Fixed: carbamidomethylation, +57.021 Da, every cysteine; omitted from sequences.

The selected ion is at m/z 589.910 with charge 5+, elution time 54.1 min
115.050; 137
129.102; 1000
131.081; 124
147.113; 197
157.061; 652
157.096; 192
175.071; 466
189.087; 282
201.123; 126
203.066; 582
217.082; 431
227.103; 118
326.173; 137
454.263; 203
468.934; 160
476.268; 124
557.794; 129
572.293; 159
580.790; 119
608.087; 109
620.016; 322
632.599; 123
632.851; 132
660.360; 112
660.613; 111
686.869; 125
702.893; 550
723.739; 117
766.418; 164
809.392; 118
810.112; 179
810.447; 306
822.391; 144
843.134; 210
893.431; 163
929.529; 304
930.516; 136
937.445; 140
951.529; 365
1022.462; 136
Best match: SDSEVNQEAKPEVKPEVKPETHINLK
Match confidence: 90%
Runners-up: n/a
Mods: none | Molecular formula: C127H209N35O45 | Calculated mass: 2944.5142 Da | Order not fixed by the main ion series: S1-D2, S3-E4, N6-K10, P11-K14, P15-K18, P19-L25
Annotation:
115.050; 137 ?
129.102; 1000 y1-H2O
131.081; 124 ?
147.113; 197 y1
157.061; 652 ?
157.096; 192 ?
175.071; 466 a2
189.087; 282 ?
201.123; 126 ?
203.066; 582 b2
217.082; 431 ?
227.103; 118 ?
326.173; 137 PEV internal
454.263; 203 KPEV internal
468.934; 160 y12^3+
476.268; 124 y8^2+
557.794; 129 ?
572.293; 159 ?
580.790; 119 ?
608.087; 109 ?
620.016; 322 y16^3+
632.599; 123 ?
632.851; 132 ?
660.360; 112 ?
660.613; 111 ?
686.869; 125 ?
702.893; 550 y12^2+
723.739; 117 ?
766.418; 164 ?
809.392; 118 ?
810.112; 179 y21^3+
810.447; 306 y21^3+ 13C
822.391; 144 ?
843.134; 210 y22^3+
893.431; 163 ?
929.529; 304 y16^2+
930.516; 136 ?
937.445; 140 ?
951.529; 365 y8
1022.462; 136 ?

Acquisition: Digestion was done with trypsin. For these spectra the fragmentation method was HCD.